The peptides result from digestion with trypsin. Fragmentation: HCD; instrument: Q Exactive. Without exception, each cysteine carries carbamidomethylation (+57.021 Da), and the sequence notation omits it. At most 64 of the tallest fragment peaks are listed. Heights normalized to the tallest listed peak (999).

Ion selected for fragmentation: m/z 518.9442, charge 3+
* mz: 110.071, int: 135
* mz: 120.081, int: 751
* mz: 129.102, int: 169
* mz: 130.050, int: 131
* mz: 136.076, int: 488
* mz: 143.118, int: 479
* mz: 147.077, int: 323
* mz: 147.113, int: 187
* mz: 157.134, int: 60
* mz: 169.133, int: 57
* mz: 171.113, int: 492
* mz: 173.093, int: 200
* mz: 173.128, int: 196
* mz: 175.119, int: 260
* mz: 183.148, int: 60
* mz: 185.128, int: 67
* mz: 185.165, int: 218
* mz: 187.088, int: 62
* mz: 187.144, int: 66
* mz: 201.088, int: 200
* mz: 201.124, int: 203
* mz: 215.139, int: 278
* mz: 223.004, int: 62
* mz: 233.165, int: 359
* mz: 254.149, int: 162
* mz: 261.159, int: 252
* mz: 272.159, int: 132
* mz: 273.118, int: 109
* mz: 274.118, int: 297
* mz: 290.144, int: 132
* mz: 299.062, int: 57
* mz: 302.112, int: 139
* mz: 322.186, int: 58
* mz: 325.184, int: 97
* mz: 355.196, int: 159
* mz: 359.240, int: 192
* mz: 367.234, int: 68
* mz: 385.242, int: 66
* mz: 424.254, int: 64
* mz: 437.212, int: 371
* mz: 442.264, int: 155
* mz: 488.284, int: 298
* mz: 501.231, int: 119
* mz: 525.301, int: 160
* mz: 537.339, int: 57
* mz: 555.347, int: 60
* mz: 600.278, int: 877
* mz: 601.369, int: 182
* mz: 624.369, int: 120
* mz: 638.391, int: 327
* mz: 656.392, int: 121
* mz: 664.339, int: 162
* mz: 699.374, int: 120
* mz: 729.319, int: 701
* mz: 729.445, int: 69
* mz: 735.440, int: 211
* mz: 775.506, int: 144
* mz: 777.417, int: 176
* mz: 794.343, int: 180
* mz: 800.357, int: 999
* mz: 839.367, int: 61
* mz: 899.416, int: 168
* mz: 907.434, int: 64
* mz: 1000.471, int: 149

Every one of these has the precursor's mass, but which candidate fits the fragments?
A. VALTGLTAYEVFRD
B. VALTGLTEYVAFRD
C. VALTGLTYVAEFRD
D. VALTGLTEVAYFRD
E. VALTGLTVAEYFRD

VALTGLTVAEYFRD (E). Matching the b and y ions to the spectrum gives 9 for A, 9 for B, 9 for C, 10 for D and 12 for E.

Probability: 98%
Ion assignments: 120.081 = imm(F), 136.076 = imm(Y), 143.118 = a2, 157.134 = internal-AL-CO, 171.113 = b2, 173.093 = internal-AE-CO, 173.128 = internal-TV-CO, 185.128 = internal-AL, 187.144 = internal-LT-CO, 201.088 = internal-AE, 201.124 = internal-TV, 215.139 = internal-LT, 254.149 = internal-LTG-H2O, 272.159 = internal-LTG, 273.118 = y2-NH3, 290.144 = y2, 367.234 = b4-H2O, 385.242 = b4, 424.254 = b5-H2O, 437.212 = y3, 442.264 = b5, 537.339 = b6-H2O, 555.347 = b6, 600.278 = y4, 638.391 = b7-H2O, 656.392 = b7, 729.319 = y5, 800.357 = y6, 899.416 = y7, 1000.471 = y8